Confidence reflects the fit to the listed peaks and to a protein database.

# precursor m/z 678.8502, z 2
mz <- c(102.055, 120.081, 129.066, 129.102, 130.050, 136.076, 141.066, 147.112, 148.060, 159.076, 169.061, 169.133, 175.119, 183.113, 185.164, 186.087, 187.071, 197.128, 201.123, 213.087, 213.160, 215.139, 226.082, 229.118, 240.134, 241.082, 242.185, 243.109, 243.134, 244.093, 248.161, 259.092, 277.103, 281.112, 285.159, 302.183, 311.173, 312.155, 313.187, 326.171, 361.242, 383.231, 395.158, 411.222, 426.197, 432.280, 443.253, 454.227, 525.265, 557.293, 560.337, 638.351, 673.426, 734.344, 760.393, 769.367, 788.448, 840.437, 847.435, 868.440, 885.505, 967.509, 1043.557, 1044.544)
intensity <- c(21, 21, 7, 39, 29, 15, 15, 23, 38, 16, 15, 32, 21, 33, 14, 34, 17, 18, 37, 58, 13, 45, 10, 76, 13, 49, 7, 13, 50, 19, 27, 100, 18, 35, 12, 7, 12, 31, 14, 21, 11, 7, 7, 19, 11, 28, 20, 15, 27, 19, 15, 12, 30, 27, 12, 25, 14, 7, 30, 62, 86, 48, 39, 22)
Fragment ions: y1 at 148.060; y2 at 277.103; b2 at 242.185; b5 at 557.293; b7 at 769.367; b8 at 868.440; b9 at 967.509; y1-H2O at 130.050; y2-H2O at 259.092; internal-PDV at 312.155; internal-PDVV at 411.222; E immonium at 102.055
Assignment: LKEDAPDVVLEE
Confidence: almost certain
Modifications: none
Share of listed intensity explained: 25%
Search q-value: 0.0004
Organism: Phaeodactylum tricornutum
Stretches of unproven order: L1-K2, E3-A5, P6-D7
Probably mixed in: LDAGNPDIQALTK, charge 2, m/z 678.36; its peaks: y1 at 147.112; b2 at 229.118; y2 at 248.161; y3 at 361.242; y4 at 432.280; y5 at 560.337; y6 at 673.426; y7 at 788.448; y8 at 885.505

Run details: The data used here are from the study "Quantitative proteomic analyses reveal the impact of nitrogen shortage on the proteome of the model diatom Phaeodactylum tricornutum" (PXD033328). Source organism: Phaeodactylum tricornutum. Sample details: strain: Pt1 CCMP2561; material: cells; time: 7 days. Protease used: trypsin. Measured on Q Exactive HF (HCD).